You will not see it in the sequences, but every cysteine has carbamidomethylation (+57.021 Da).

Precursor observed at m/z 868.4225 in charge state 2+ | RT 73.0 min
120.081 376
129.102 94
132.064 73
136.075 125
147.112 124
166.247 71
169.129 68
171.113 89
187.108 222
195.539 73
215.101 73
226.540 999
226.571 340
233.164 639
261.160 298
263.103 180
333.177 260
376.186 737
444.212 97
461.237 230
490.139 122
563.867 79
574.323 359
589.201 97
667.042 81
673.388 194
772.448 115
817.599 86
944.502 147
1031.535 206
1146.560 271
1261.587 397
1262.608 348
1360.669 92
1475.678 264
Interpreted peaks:
147.112 y1
333.177 y3
461.237 y4
574.323 y5
673.388 y6
772.448 y7
1146.560 y11
1261.587 y12
1360.669 y13
1475.678 y14
261.160 b2
376.186 b3
129.102 y1-H2O
444.212 y4-NH3
233.164 a2
187.108 internal DV-CO
215.101 internal DV
263.103 internal FD
120.081 imm(F)
Interpretation: IFDVDGSDDVVLQADK [0.99]
Modified residues: none
Formula: C75H118N18O29
Monoisotopic mass: 1734.8312 Da
Error: -0.4 ppm
Cleavages seen: 10 of 15
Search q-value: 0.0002
Measured neutral mass: 1734.830 Da
Order not shown by the fragments: I1-F2, G6-D9, A14-D15

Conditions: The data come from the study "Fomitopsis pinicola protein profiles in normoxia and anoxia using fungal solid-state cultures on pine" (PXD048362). The sample was taken from Fomitopsis pinicola. Protein digestion was performed with trypsin. Instrument used: Orbitrap Exploris 480.